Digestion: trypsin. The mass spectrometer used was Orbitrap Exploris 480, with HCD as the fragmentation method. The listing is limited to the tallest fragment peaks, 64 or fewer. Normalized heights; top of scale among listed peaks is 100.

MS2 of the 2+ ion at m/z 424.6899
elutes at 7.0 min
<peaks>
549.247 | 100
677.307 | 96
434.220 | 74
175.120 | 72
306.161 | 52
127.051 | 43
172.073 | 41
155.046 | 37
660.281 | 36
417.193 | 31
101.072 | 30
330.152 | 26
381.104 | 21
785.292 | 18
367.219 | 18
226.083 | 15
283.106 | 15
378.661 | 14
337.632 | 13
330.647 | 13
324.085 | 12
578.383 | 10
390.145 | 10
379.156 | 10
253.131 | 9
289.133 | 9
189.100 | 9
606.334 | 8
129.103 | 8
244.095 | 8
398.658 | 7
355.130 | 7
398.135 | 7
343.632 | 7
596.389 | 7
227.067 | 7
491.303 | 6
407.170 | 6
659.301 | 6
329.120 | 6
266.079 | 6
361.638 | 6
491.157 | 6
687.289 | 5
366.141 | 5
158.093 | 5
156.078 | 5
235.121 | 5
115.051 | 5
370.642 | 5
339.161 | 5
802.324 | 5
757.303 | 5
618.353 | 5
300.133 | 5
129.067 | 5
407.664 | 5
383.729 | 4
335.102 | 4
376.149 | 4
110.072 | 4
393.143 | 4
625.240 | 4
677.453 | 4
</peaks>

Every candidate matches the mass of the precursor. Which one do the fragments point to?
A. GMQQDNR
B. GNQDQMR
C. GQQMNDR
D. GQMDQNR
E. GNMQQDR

B, GNQDQMR.

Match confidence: high, 99%
Peak identities:
immonium Q	101.072
b2-NH3	155.046
y1-NH3	158.093
b2	172.073
y1	175.120
internal QD	244.095
b3-NH3	283.106
y2-NH3	289.133
b3	300.133
y2	306.161
y5-H2O(2+)	330.152
y5-NH3(2+)	330.647
y5(2+)	339.161
b4-NH3	398.135
y3-NH3	417.193
y3	434.220
y4	549.247
y5-H2O	659.301
y5-NH3	660.281
y5	677.307